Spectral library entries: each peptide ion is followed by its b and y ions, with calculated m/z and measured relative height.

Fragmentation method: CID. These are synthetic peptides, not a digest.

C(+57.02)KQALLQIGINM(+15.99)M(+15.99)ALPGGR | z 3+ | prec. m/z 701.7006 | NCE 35
[209.10]=0.01 b(3)^2
[232.14]=0.01 y(2)
[244.62]=0.01 b(4)^2
[250.15]=0.01 y(5)^2
[289.13]=0.02 b(2)
[289.16]=0.02 y(3)
[301.16]=0.01 b(5)^2
[359.19]=0.01 y(7)^2
[386.21]=0.79 y(4)
[417.19]=0.02 b(3)
[421.73]=0.02 b(7)^2
[432.71]=0.03 y(8)^2
[478.27]=0.05 b(8)^2
[488.23]=0.03 b(4)
[489.73]=0.05 y(9)^2
[499.30]=0.12 y(5)
[506.78]=0.03 b(9)^2
[546.27]=0.04 y(10)^2
[563.33]=0.07 b(10)^2
[570.34]=0.08 y(6)
[574.78]=0.11 y(11)^2
[601.31]=0.08 b(5)
[620.35]=0.05 b(11)^2
[631.32]=0.13 y(12)^2
[693.87]=0.28 b(12)^2
[695.35]=0.09 y(13)^2
[714.40]=0.09 b(6)
[717.37]=0.07 y(7)
[751.89]=0.09 y(14)^2
[767.38]=0.05 b(13)^2
[802.90]=0.24 b(14)^2
[808.44]=0.07 y(15)^2
[842.46]=0.13 b(7)
[843.96]=0.09 y(16)^2
[859.44]=1.00 b(15)^2
[864.41]=0.06 y(8)
[907.97]=0.05 b(16)^2
[907.98]=0.05 y(17)^2
[955.54]=0.08 b(8)
[964.99]=0.05 b(18)^2
[972.03]=0.03 y(18)^2
[978.45]=0.13 y(9)
[1012.56]=0.04 b(9)
[1091.53]=0.02 y(10)
[1125.64]=0.03 b(10)
[1148.56]=0.07 y(11)
[1239.69]=0.01 b(11)
[1261.64]=0.01 y(12)
[1386.72]=0.01 b(12)
[1389.70]=0.01 y(13)
[1717.88]=0.01 b(15)

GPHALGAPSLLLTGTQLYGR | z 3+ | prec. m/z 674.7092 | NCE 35
[198.11]=0.01 y(3)^2
[232.14]=0.18 y(2)
[292.14]=0.04 b(3)
[351.19]=0.01 b(8)^2
[363.18]=0.06 b(4)
[369.20]=0.04 y(6)^2
[395.20]=0.28 y(3)
[448.24]=0.20 y(8)^2
[451.25]=0.11 b(10)^2
[476.26]=0.09 b(5)
[504.78]=0.11 y(9)^2
[507.79]=0.25 b(11)^2
[508.29]=0.31 y(4)
[533.28]=0.10 b(6)
[561.32]=0.21 y(10)^2
[564.33]=0.67 b(12)^2
[604.32]=0.17 b(7)
[614.86]=0.67 b(13)^2
[617.86]=0.47 y(11)^2
[636.35]=0.16 y(5)
[643.37]=0.34 b(14)^2
[661.38]=0.16 y(12)^2
[693.89]=0.15 b(15)^2
[701.37]=0.08 b(8)
[737.39]=0.31 y(6)
[745.42]=0.07 y(14)^2
[757.92]=0.29 b(16)^2
[773.93]=0.07 y(15)^2
[788.40]=0.14 b(9)
[794.42]=0.49 y(7)
[814.46]=0.55 b(17)^2
[830.48]=0.11 y(16)^2
[895.46]=1.00 y(8)
[895.99]=1.00 b(18)^2
[901.49]=0.07 b(10)
[924.50]=0.36 b(19)^2
[934.52]=0.11 y(18)^2
[1008.55]=0.09 y(9)
[1014.57]=0.07 b(11)
[1121.63]=0.02 y(10)
[1127.66]=0.05 b(12)
[1228.70]=0.03 b(13)
[1234.72]=0.01 y(11)
[1285.73]=0.01 b(14)
[1418.80]=0.01 y(13)

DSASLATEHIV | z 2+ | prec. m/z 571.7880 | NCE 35
[203.07]=0.04 b(2)
[231.17]=0.07 y(2)
[274.10]=0.05 b(3)
[335.18]=0.01 y(6)^2
[361.14]=0.12 b(4)
[368.23]=0.17 y(3)
[456.71]=0.59 b(9)^2
[474.22]=0.22 b(5)
[497.27]=0.26 y(4)
[513.25]=0.14 b(10)^2
[545.26]=0.49 b(6)
[598.32]=0.85 y(5)
[646.30]=0.11 b(7)
[669.36]=1.00 y(6)
[775.35]=0.05 b(8)
[782.44]=0.28 y(7)
[869.47]=0.31 y(8)
[912.41]=0.40 b(9)
[940.51]=0.13 y(9)
[1025.49]=0.27 b(10)
[1027.54]=0.01 y(10)

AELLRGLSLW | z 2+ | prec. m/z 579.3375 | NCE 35
[201.09]=0.09 b(2)
[205.10]=0.45 y(1)
[292.18]=0.01 b(5)^2
[314.17]=0.09 b(3)
[318.18]=0.18 y(2)
[377.23]=0.01 b(7)^2
[405.21]=0.20 y(3)
[420.75]=0.02 b(8)^2
[427.26]=0.04 b(4)
[477.29]=0.12 b(9)^2
[479.30]=0.19 y(8)^2
[518.30]=0.02 y(4)
[583.36]=0.01 b(5)
[640.38]=0.03 b(6)
[731.42]=0.13 y(6)
[753.46]=0.68 b(7)
[840.49]=0.23 b(8)
[844.50]=0.12 y(7)
[953.58]=1.00 b(9)
[957.59]=0.10 y(8)
[1086.63]=0.01 y(9)

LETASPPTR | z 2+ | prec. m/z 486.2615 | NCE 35
[175.12]=0.02 y(1)
[243.13]=0.48 b(2)
[276.17]=0.01 y(2)
[279.16]=0.01 y(5)^2
[344.18]=0.15 b(3)
[365.20]=0.06 y(7)^2
[373.22]=0.03 y(3)
[415.22]=0.16 b(4)
[429.72]=0.02 y(8)^2
[470.27]=0.69 y(4)
[502.25]=0.19 b(5)
[557.30]=0.45 y(5)
[599.30]=0.01 b(6)
[628.34]=0.19 y(6)
[696.36]=0.01 b(7)
[729.39]=1.00 y(7)
[797.40]=0.01 b(8)
[858.43]=0.02 y(8)

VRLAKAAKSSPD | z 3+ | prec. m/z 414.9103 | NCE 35
[128.59]=0.01 b(2)^2
[134.04]=0.01 y(1)
[185.13]=0.02 b(3)^2
[220.65]=0.01 b(4)^2
[231.10]=0.45 y(2)
[256.18]=0.09 b(2)
[267.13]=0.01 y(5)^2
[284.70]=0.13 b(5)^2
[318.13]=0.05 y(3)
[320.22]=0.60 b(6)^2
[338.17]=0.29 y(7)^2
[355.74]=0.15 b(7)^2
[369.26]=0.13 b(3)
[402.22]=0.03 y(8)^2
[405.16]=0.07 y(4)
[419.78]=0.12 b(8)^2
[440.30]=0.68 b(4)
[463.30]=0.08 b(9)^2
[494.28]=0.04 y(10)^2
[506.82]=1.00 b(10)^2
[533.26]=0.28 y(5)
[555.34]=0.05 b(11)^2
[568.39]=0.83 b(5)
[572.33]=0.01 y(11)^2
[604.29]=0.51 y(6)
[639.43]=0.05 b(6)
[675.33]=0.49 y(7)
[710.47]=0.03 b(7)
[803.43]=0.01 y(8)
[838.56]=0.01 b(8)
[874.46]=0.01 y(9)
[925.59]=0.01 b(9)
[987.55]=0.01 y(10)